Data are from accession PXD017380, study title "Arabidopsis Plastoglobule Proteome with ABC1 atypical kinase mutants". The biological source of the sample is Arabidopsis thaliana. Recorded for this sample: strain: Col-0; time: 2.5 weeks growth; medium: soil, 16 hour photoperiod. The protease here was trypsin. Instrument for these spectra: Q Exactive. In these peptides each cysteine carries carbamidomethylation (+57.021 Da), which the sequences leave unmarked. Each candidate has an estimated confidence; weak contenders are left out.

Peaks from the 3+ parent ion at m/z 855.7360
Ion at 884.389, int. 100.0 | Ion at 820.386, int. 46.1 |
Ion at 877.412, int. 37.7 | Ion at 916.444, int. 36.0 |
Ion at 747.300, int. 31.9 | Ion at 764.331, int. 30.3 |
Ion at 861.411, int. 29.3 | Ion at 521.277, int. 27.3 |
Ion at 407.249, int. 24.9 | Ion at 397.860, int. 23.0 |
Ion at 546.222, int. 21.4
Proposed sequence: DSQNTFALLTTFNEVDM(ox)TNLM(ox)K (low, 60%)
Precursor neutral mass: 2564.186 Da
Fragment matches:
Ion at 884.389, int. 100.0 y(7) | Ion at 820.386, int. 46.1 unknown |
Ion at 877.412, int. 37.7 b(8) | Ion at 916.444, int. 36.0 unknown |
Ion at 747.300, int. 31.9 b(7)-NH3 | Ion at 764.331, int. 30.3 b(7) |
Ion at 861.411, int. 29.3 unknown | Ion at 521.277, int. 27.3 y(4) |
Ion at 407.249, int. 24.9 unknown | Ion at 397.860, int. 23.0 unknown |
Ion at 546.222, int. 21.4 b(5)